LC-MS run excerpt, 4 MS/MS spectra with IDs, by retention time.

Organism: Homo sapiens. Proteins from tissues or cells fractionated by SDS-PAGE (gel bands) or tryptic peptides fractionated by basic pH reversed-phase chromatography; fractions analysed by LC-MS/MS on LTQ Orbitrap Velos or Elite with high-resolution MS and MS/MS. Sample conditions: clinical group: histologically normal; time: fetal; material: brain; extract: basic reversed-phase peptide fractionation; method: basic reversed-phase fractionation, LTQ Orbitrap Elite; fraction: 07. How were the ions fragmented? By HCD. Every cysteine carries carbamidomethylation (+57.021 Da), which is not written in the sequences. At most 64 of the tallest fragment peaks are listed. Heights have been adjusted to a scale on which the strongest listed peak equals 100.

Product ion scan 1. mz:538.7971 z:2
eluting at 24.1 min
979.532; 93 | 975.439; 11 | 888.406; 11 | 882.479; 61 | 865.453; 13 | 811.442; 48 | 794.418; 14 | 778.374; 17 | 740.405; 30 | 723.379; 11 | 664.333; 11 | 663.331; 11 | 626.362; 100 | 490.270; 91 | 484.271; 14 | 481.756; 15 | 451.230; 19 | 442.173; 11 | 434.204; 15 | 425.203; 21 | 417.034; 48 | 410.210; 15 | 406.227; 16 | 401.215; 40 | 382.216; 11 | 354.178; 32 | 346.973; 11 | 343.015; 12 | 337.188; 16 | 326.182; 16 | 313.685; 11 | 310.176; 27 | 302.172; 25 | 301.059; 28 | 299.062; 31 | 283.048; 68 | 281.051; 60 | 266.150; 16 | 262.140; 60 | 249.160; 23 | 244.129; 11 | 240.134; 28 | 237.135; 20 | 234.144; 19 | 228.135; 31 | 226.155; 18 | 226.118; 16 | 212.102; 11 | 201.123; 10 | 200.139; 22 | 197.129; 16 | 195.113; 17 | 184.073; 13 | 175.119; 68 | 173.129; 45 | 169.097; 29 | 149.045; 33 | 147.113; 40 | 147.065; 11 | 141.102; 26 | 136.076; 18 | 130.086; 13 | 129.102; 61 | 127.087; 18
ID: PPAANPKPER (firm)
Modified residues: none | Precursor error: +2.0 ppm | Bonds covered: 7 of 9 | Protein's organism: Homo sapiens | Neutral mass: 1075.580 Da | Residues whose order the peaks leave open: P6-K7, P8-E9
Interpreted peaks: {"y1": 175.119, "b2": 195.113, "PAA internal": 240.134, "b3": 266.150, "y5^2": 313.685, "b4": 337.188, "PAAN internal": 354.178, "y3": 401.215, "y7^2": 406.227, "b5-NH3": 434.204, "b5": 451.230, "y9-NH3^2": 481.756, "y9^2": 490.270, "y5": 626.362, "y6-NH3": 723.379, "y6": 740.405, "y7-NH3": 794.418, "y7": 811.442, "y8-NH3": 865.453, "y8": 882.479, "y9": 979.532}

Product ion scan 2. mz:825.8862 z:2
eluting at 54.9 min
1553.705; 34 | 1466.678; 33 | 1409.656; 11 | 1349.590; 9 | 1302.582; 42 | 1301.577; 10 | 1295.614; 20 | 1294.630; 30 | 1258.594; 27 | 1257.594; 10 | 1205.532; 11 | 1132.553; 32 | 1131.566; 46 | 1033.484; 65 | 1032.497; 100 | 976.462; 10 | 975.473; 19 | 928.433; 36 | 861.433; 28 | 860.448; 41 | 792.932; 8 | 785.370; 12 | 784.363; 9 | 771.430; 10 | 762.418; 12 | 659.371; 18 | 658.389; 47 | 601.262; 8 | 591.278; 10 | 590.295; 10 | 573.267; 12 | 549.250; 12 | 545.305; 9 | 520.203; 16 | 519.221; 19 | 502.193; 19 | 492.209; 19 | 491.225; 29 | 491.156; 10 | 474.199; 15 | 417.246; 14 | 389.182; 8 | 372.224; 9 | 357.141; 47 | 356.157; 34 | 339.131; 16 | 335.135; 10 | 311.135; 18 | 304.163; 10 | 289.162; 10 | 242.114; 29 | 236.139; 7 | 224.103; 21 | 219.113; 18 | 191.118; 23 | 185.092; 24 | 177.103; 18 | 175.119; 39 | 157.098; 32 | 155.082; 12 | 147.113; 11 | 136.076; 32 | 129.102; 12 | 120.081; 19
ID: PSGN(deam)YVGDSDLQLER (firm)
Modified residues: deamidation on N4 | Precursor error: +2.8 ppm | Bonds covered: 13 of 14 | Protein's organism: Homo sapiens | Neutral mass: 1649.758 Da | Residues whose order the peaks leave open: S9-D10
Interpreted peaks: {"imm Y": 136.076, "a2": 157.098, "y1": 175.119, "b2": 185.092, "b3-H2O": 224.103, "b3": 242.114, "y2": 304.163, "b4-H2O": 339.131, "b4": 357.141, "y3": 417.246, "a5": 492.209, "b5-H2O": 502.193, "b5": 520.203, "y4": 545.305, "b6-H2O": 601.262, "y5": 658.389, "y7": 860.448, "y8": 975.473, "y9": 1032.497, "y10": 1131.566, "y11": 1294.630, "y12": 1409.656, "y13": 1466.678, "y14": 1553.705}

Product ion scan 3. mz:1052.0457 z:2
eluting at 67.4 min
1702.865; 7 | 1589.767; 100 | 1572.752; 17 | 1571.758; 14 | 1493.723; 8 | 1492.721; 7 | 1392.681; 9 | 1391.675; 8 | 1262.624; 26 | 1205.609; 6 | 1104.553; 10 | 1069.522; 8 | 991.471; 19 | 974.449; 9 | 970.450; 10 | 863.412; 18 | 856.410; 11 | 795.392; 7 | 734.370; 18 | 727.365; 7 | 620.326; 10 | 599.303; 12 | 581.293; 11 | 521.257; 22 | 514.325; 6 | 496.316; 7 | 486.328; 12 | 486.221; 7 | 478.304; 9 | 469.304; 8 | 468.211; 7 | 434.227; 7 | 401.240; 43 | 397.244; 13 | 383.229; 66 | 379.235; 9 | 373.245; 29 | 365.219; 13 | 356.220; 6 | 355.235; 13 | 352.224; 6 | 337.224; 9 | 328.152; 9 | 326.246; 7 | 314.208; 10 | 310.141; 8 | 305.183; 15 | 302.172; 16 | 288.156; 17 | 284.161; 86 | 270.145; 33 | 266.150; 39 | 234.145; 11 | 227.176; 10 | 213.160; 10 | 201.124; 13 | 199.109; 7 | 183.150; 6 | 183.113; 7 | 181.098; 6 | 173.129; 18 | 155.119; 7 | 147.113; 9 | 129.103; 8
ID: LSTVLPTEGTLQENVSEASK (firm)
Modified residues: none | Precursor error: +1.2 ppm | Bonds covered: 18 of 19 | Protein's organism: Homo sapiens | Neutral mass: 2102.077 Da | Residues whose order the peaks leave open: L1-S2
Interpreted peaks: {"y1-H2O": 129.103, "y1": 147.113, "a2": 173.129, "PT-H2O internal": 181.098, "b2-H2O": 183.113, "PT internal": 199.109, "b2": 201.124, "VL internal": 213.160, "y2": 234.145, "b3-H2O": 284.161, "y3-NH3": 288.156, "b3": 302.172, "y3": 305.183, "PTE-H2O internal": 310.141, "TVL internal": 314.208, "PTE internal": 328.152, "a4": 373.245, "b4-H2O": 383.229, "b4": 401.240, "y4": 434.227, "PTEGT internal": 486.221, "a5": 486.328, "b5-H2O": 496.316, "b5": 514.325, "y5": 521.257, "PTEGTL internal": 599.303, "y6": 620.326, "y7": 734.370, "y15^2": 795.392, "y8": 863.412, "y9-NH3": 974.449, "y9": 991.471, "y10": 1104.553, "y11": 1205.609, "y12": 1262.624, "y13": 1391.675, "y13 M+1": 1392.681, "y14": 1492.721, "y14 M+1": 1493.723, "y15-H2O": 1571.758, "y15-NH3": 1572.752, "y15": 1589.767, "y16": 1702.865}

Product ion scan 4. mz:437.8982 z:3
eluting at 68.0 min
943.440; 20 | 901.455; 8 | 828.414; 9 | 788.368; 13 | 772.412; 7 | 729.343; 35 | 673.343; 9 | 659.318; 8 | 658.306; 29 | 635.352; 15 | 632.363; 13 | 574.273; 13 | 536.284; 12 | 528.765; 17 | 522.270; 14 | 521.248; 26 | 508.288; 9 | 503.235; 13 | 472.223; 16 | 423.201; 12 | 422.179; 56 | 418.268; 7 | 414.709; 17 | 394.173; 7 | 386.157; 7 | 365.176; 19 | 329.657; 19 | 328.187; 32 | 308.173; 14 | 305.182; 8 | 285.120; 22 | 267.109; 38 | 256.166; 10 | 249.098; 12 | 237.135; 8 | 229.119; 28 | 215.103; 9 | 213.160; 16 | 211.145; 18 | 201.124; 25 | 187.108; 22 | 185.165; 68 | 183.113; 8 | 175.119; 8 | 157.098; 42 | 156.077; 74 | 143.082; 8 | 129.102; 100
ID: (carb)-LVLDVAHVHEH (firm)
Modified residues: carbamylation on the N-terminus | Precursor error: -0.3 ppm | Bonds covered: 10 of 10 | Protein's organism: Homo sapiens | Neutral mass: 1310.673 Da | Residues whose order the peaks leave open: none
Interpreted peaks: {"a1": 129.102, "y1": 156.077, "b1": 157.098, "VL-CO internal": 185.165, "DV-CO internal": 187.108, "LD-CO internal": 201.124, "VL internal": 213.160, "DV internal": 215.103, "LD internal": 229.119, "HV internal": 237.135, "b2": 256.166, "y2-H2O": 267.109, "y2": 285.120, "VAH internal": 308.173, "VLD internal": 328.187, "y5^2": 329.657, "y6^2": 365.176, "y7^2": 414.709, "y3": 422.179, "DVAH internal": 423.201, "y8^2": 472.223, "y4-H2O": 503.235, "y4": 521.248, "y9^2": 528.765, "y5": 658.306, "y6": 729.343, "y7": 828.414, "y8": 943.440}